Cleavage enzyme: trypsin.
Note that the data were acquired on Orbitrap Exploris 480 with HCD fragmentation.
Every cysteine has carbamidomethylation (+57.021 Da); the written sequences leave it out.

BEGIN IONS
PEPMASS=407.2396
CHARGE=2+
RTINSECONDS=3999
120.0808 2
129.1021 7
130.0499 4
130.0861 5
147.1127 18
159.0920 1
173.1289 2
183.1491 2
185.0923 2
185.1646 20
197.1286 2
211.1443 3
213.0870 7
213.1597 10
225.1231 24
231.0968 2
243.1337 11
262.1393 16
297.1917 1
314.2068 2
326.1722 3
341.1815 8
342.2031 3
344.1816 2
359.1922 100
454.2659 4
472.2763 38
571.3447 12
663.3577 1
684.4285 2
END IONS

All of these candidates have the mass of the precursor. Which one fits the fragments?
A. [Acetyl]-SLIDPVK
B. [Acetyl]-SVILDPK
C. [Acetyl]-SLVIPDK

C ([Acetyl]-SLVIPDK). Count of matched b and y ions: 5 for A, 6 for B and 9 for C.

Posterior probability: 99%
Peak annotations:
y(1): 147.1127
y(2): 262.1393
y(3): 359.1922
y(4): 472.2763
y(5): 571.3447
y(6): 684.4285
b(1): 130.0499
b(2): 243.1337
b(3): 342.2031
y(1)-18: 129.1021
y(1)-17: 130.0861
y(3)-18: 341.1815
y(4)-18: 454.2659
b(2)-18: 225.1231
a(3): 314.2068
int(IP-28): 183.1491
int(PD-28): 185.0923
int(LV-28): 185.1646
int(IP): 211.1443
int(PD): 213.0870
int(LV): 213.1597
int(IPD): 326.1722